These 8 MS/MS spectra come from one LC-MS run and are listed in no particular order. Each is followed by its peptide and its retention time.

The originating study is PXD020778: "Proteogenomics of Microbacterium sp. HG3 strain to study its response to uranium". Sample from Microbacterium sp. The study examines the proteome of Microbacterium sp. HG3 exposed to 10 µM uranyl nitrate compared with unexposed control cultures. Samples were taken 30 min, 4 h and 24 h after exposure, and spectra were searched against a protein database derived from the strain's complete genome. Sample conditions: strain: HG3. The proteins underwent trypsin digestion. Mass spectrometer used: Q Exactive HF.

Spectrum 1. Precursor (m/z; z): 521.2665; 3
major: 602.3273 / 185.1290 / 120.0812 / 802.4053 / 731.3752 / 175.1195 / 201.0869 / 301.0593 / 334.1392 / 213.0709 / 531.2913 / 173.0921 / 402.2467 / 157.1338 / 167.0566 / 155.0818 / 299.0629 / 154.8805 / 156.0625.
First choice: LAAFDLEAEAENLR [0.99]
Ion assignments: 120.0812 = imm. F, 157.1338 = a2, 173.0921 = int EA-28, 175.1195 = y1, 185.1290 = b2, 201.0869 = int EA, 334.1392 = int AFD, 402.2467 = y3, 531.2913 = y4, 602.3273 = y5, 731.3752 = y6, 802.4053 = y7
Recorded at 86.7 min

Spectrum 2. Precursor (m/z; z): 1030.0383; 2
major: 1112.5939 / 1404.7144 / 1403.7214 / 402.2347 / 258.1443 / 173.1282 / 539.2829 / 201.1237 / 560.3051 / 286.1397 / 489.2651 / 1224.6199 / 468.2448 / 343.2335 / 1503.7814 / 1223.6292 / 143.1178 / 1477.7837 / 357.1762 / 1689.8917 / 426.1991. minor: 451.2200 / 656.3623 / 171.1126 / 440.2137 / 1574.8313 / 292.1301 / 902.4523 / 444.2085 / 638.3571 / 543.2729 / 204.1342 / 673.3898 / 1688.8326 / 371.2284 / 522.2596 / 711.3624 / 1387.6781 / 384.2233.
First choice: SLGIDAVYQPLNDIASPTGK [0.99]
Ion assignments: 143.1178 = int LG-28, 171.1126 = int LG, 173.1282 = a2, 201.1237 = b2, 204.1342 = y2, 258.1443 = b3, 286.1397 = int GID, 292.1301 = int YQ, 343.2335 = a4, 357.1762 = int GIDA, 371.2284 = b4, 384.2233 = y4-18, 402.2347 = y4, 440.2137 = int PLND, 468.2448 = b5-18, 489.2651 = y5, 539.2829 = b6-18, 543.2729 = y6-17, 560.3051 = y6, 638.3571 = b7-18, 656.3623 = b7, 673.3898 = y7, 902.4523 = y9, 1112.5939 = y11, 1223.6292 = y12-17, 1403.7214 = y13, 1404.7144 = y13 M+1, 1688.8326 = y16
Recorded at 91.1 min

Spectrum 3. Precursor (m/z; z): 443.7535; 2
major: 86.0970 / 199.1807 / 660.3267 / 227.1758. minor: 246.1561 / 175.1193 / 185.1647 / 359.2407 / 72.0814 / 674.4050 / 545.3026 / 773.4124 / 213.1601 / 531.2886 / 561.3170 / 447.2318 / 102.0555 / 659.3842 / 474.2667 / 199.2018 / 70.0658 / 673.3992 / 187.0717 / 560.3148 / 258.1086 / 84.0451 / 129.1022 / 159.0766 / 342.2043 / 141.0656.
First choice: ILDADLAR [0.98]
Ion assignments: 86.0970 = imm. L/I, 159.0766 = int DA-28, 175.1193 = y1, 187.0717 = int DA, 199.1807 = a2, 227.1758 = b2, 246.1561 = y2, 342.2043 = b3, 359.2407 = y3, 474.2667 = y4, 545.3026 = y5, 660.3267 = y6, 773.4124 = y7
Recorded at 37.8 min

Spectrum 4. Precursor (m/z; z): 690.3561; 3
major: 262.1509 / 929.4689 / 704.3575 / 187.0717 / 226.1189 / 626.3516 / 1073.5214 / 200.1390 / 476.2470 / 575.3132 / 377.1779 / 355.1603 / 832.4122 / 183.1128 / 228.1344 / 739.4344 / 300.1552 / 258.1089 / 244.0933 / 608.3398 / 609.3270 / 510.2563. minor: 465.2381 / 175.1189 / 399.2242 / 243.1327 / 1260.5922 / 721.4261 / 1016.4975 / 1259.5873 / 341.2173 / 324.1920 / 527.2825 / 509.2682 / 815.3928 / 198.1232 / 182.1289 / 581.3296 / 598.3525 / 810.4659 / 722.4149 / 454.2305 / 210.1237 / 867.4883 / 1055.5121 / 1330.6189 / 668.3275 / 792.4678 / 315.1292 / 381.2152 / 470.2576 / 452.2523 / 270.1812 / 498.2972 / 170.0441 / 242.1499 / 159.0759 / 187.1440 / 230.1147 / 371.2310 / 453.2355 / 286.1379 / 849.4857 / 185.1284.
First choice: QVLEGVIAGEGSPQEVVDSR [0.99]
Ion assignments: 159.0759 = int EG-28, 175.1189 = y1, 185.1284 = int IA, 187.0717 = int EG, 198.1232 = int PQ-28, 200.1390 = a2, 210.1237 = b2-18, 226.1189 = int PQ, 228.1344 = b2, 230.1147 = y4-17^2+, 242.1499 = int IAG, 243.1327 = int LE, 244.0933 = int GEG, 258.1089 = int QE, 262.1509 = y2, 270.1812 = int GVI, 286.1379 = int EGV, 300.1552 = int LEG, 315.1292 = int AGEG, 324.1920 = b3-17, 341.2173 = b3, 355.1603 = int PQE, 377.1779 = y3, 399.2242 = int VLEG, 452.2523 = b4-18, 453.2355 = b4-17, 454.2305 = int PQEV, 465.2381 = y8^2+, 470.2576 = b4, 476.2470 = y4, 509.2682 = b5-18, 510.2563 = b5-17, 527.2825 = b5, 575.3132 = y5, 598.3525 = a6, 608.3398 = b6-18, 609.3270 = b6-17, 626.3516 = b6, 668.3275 = int PQEVVD, 704.3575 = y6, 721.4261 = b7-18, 722.4149 = b7-17, 739.4344 = b7, 792.4678 = b8-18, 810.4659 = b8, 815.3928 = y7-17, 832.4122 = y7, 849.4857 = b9-18, 867.4883 = b9, 929.4689 = y8, 1016.4975 = y9, 1055.5121 = y10-18, 1073.5214 = y10, 1259.5873 = y12, 1260.5922 = y12 M+1, 1330.6189 = y13
Recorded at 67.0 min

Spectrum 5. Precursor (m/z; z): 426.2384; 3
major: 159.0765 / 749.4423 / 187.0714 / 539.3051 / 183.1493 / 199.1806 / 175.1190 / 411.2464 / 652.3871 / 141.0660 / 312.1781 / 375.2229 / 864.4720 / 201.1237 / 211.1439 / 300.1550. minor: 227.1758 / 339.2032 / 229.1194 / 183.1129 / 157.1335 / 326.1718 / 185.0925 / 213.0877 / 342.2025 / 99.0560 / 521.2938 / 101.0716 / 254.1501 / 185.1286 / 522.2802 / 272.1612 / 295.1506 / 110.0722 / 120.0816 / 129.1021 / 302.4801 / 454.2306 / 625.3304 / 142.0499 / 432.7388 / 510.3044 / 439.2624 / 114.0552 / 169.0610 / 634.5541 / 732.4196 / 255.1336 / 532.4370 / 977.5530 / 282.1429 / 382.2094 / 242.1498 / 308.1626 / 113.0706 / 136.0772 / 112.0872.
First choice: DALLDPLQVHR [0.99]
Ion assignments: 101.0716 = imm. Q, 110.0722 = imm. H, 112.0872 = imm. R-17, 157.1335 = int AL-28, 159.0765 = a2, 169.0610 = b2-18, 175.1190 = y1, 183.1493 = int PL-28, 185.0925 = int DP-28, 185.1286 = int AL, 187.0714 = b2, 199.1806 = int LL-28, 201.1237 = int LD-28, 211.1439 = int PL, 213.0877 = int DP, 227.1758 = int LL, 229.1194 = int LD, 242.1498 = int LQ, 272.1612 = a3, 282.1429 = b3-18, 295.1506 = y2-17, 300.1550 = b3, 312.1781 = y2, 326.1718 = int LDP, 339.2032 = int PLQ, 342.2025 = int LLD, 375.2229 = y6^2+, 411.2464 = y3, 432.7388 = y7^2+, 454.2306 = int DPLQ, 521.2938 = y4-18, 522.2802 = y4-17, 539.3051 = y4, 652.3871 = y5, 732.4196 = y6-17, 749.4423 = y6, 864.4720 = y7, 977.5530 = y8
Recorded at 60.0 min

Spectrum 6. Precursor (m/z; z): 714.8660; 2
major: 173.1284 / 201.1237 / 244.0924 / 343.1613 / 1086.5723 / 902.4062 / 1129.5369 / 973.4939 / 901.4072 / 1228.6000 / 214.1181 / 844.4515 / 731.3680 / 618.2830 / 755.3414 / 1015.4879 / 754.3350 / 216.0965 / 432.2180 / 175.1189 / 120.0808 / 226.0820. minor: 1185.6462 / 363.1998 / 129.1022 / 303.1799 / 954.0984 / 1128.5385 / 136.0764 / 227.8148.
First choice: NEVIELLADEAGR [0.90]
Ion assignments: 175.1189 = y1, 216.0965 = a2, 226.0820 = b2-18, 244.0924 = b2, 303.1799 = y3, 343.1613 = b3, 432.2180 = y4, 618.2830 = y6, 731.3680 = y7, 844.4515 = y8, 973.4939 = y9, 1086.5723 = y10, 1185.6462 = y11
Recorded at 84.9 min

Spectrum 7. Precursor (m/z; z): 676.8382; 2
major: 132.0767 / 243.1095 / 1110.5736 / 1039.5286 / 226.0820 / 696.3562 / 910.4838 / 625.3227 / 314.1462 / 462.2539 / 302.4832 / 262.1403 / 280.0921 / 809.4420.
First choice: NQAETLAYSIDK [0.99]
Ion assignments: 226.0820 = b2-17, 243.1095 = b2, 262.1403 = y2, 314.1462 = b3, 462.2539 = y4, 625.3227 = y5, 696.3562 = y6, 809.4420 = y7, 910.4838 = y8, 1039.5286 = y9, 1110.5736 = y10
Recorded at 44.5 min

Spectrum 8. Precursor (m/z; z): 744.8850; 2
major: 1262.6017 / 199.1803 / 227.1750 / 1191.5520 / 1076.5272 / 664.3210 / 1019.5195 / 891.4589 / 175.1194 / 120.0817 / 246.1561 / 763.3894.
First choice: ILADGGAQVTMWAR [0.99]
Ion assignments: 175.1194 = y1, 199.1803 = a2, 227.1750 = b2, 246.1561 = y2, 664.3210 = y5, 763.3894 = y6, 891.4589 = y7, 1019.5195 = y9, 1076.5272 = y10, 1191.5520 = y11, 1262.6017 = y12
Recorded at 67.3 min